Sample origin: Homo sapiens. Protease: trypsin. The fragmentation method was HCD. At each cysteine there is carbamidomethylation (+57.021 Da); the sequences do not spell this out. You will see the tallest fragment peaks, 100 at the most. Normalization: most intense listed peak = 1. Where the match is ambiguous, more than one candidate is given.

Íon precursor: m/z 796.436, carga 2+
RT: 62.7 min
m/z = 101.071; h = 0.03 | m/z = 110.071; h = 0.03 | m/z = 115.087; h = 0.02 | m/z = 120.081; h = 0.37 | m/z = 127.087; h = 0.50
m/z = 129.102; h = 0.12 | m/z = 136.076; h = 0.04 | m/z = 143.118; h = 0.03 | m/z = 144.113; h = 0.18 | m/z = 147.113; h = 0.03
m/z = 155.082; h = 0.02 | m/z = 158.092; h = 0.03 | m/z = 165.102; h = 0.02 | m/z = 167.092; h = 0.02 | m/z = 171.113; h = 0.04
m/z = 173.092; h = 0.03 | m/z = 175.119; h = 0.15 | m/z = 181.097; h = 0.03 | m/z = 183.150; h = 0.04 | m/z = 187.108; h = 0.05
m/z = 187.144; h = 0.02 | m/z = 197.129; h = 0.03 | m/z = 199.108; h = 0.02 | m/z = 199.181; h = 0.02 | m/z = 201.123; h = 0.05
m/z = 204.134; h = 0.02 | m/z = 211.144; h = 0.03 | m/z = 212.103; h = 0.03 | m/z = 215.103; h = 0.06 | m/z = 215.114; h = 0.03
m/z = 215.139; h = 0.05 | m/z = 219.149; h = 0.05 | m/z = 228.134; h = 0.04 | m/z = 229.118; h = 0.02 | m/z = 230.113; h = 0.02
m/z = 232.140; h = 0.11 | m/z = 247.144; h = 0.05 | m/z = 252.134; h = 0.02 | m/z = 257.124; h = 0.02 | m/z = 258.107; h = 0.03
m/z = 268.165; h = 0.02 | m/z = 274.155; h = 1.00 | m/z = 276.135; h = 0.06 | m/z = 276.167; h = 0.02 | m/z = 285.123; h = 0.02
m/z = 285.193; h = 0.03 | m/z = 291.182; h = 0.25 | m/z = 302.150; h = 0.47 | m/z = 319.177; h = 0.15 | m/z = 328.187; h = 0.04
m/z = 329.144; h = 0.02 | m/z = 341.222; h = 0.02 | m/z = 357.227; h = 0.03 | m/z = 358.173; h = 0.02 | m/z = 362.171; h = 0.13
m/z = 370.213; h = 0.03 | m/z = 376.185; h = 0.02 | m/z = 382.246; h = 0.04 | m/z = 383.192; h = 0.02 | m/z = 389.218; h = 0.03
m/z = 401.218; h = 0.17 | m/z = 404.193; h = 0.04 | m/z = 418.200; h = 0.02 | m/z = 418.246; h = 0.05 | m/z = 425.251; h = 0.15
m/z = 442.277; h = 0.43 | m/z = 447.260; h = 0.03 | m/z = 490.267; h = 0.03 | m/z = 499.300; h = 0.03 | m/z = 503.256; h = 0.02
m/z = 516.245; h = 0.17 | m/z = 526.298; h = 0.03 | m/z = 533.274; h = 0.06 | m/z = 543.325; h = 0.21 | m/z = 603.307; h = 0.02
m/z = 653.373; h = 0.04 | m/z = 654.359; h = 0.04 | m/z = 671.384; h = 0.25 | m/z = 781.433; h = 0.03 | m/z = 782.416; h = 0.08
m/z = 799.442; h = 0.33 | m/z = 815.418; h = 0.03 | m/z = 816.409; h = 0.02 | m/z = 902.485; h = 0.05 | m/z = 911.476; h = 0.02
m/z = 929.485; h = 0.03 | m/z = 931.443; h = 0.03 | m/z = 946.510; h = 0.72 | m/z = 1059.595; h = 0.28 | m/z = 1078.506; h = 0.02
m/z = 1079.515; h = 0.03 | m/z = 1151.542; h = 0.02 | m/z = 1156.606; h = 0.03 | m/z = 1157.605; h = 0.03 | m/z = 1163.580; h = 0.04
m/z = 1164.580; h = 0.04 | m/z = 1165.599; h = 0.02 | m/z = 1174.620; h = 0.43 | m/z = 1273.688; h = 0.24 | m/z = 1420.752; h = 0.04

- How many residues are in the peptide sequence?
  It has 13 residues.

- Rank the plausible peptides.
  [Carbamyl]-KFVDIFQQTPLGR
Match confidence: 99%
Could also be: none in contention

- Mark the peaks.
  101.071 = imm Q, 120.081 = imm F, 143.118 = LG-CO internal, 144.113 = a1, 158.092 = y1-NH3, 171.113 = LG internal, 175.119 = y1, 181.097 = TP-H2O internal, 183.150 = PL-CO internal, 187.108 = VD-CO internal, 199.108 = TP internal, 201.123 = DI-CO internal, 211.144 = PL internal, 212.103 = QT-H2O internal, 215.103 = VD internal, 215.114 = y2-NH3, 219.149 = FV-CO internal, 229.118 = DI internal, 230.113 = QT internal, 232.140 = y2, 247.144 = FV internal, 257.124 = QQ internal, 268.165 = PLG internal, 276.135 = FQ internal, 291.182 = a2, 302.150 = b2-NH3, 319.177 = b2, 328.187 = VDI internal, 358.173 = QQT internal, 362.171 = FVD internal, 376.185 = DIF internal, 389.218 = IFQ internal, 401.218 = b3-NH3, 404.193 = FQQ internal, 418.246 = b3, 425.251 = y4-NH3, 442.277 = y4, 516.245 = b4-NH3, 526.298 = y5-NH3, 533.274 = b4, 543.325 = y5, 653.373 = y6-H2O, 654.359 = y6-NH3, 671.384 = y6, 781.433 = y7-H2O, 782.416 = y7-NH3, 799.442 = y7, 929.485 = y8-NH3, 946.510 = y8, 1059.595 = y9, 1156.606 = y10-H2O, 1157.605 = y10-NH3, 1174.620 = y10, 1273.688 = y11, 1420.752 = y12

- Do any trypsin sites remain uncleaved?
  The peptide has 1, after K1.